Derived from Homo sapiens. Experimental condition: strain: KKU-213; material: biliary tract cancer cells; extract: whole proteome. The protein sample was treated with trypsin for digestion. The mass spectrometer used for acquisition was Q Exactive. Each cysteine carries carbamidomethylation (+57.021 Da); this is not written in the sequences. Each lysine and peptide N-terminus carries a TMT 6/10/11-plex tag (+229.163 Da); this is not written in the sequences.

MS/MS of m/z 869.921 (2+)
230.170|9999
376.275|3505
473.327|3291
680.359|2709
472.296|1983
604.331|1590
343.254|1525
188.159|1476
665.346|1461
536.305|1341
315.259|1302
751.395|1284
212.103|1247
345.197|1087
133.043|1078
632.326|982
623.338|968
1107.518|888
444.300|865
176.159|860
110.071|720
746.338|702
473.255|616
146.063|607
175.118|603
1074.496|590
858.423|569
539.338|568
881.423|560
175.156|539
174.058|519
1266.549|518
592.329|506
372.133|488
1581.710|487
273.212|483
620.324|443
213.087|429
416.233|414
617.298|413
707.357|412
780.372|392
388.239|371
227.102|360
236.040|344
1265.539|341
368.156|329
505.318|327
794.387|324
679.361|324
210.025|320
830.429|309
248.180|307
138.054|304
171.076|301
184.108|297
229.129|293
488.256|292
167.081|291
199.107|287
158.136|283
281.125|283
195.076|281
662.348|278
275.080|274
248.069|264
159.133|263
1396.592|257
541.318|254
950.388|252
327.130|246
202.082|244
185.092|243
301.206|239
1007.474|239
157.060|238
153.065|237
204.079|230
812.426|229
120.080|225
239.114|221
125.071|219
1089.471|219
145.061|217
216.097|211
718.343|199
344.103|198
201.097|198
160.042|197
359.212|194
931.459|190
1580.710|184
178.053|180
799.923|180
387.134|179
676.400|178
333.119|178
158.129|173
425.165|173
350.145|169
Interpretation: LECPETDCEK
Posterior probability: 0.99
Next best: none
Modifications: only the fixed ones; Calculated mass: 1737.8319 Da; Protein match: Interferon-induced protein with tetratricopeptide repeats 5 (IFIT5, Q13325); Neutral mass: 1737.827 Da
Explained peaks: Imm-C(cam) at 133.043, intact tag at 230.170, a1 at 315.259, b1 at 343.254, y1 at 376.275, int ECP at 387.134, a2 at 444.300, b2 at 472.296, y2 at 505.318, a3 at 604.331, b3 at 632.326, y3 at 665.346, y4 at 780.372, a5 at 830.429, b5 at 858.423, y5 at 881.423, b7 at 1074.496, y7 at 1107.518, y9 at 1396.592